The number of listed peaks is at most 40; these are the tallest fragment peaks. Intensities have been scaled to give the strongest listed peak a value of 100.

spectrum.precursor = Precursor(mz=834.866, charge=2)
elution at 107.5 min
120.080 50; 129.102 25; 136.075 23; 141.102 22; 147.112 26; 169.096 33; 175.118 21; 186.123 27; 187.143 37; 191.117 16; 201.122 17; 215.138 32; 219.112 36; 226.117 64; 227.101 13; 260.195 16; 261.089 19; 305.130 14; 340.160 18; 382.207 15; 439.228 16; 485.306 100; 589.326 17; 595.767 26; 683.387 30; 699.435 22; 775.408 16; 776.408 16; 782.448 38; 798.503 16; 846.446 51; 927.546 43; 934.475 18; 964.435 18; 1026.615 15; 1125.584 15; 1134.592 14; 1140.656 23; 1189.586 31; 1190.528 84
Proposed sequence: FAMEPEEMDSDVLR
Match confidence: 90%
Lower-ranked matches: none close
Modifications: none | Elemental formula: C70H109N17O26S2 | Monoisotopic mass: 1667.7171 Da | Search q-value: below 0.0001 | Protein match: Protein disulfide-isomerase A4 (PDIA4, A0A671WKI0) | Residues: 481-494 | Species: Sparus aurata | Order taken from the database: F1-A2, M3-E4, P5-E6, E7-D9, S10-L13
Interpreted peaks: 175.12 = y1+ | 589.33 = y5+ | 964.44 = y8+ | 1190.53 = y10+ | 595.77 = y10++ | 219.11 = b2+ | 191.12 = a2+ | 120.08 = Imm-F
Further peaks fit a co-eluting peptide: TLSPQNVEVTLPQIK (2+, m/z 833.97): 147.11 = y1+ | 215.14 = b2+ | 260.20 = y2+ | 485.31 = y4+ | 699.44 = y6+ | 798.50 = y7+ | 927.55 = y8+ | 1026.62 = y9+ | 1140.66 = y10+

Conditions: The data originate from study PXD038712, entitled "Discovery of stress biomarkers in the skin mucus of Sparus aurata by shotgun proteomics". Source organism: Sparus aurata. The sample: material: skin mucus; treatment: hypoxia. The protein sample was treated with trypsin for digestion. Data were collected on Q Exactive.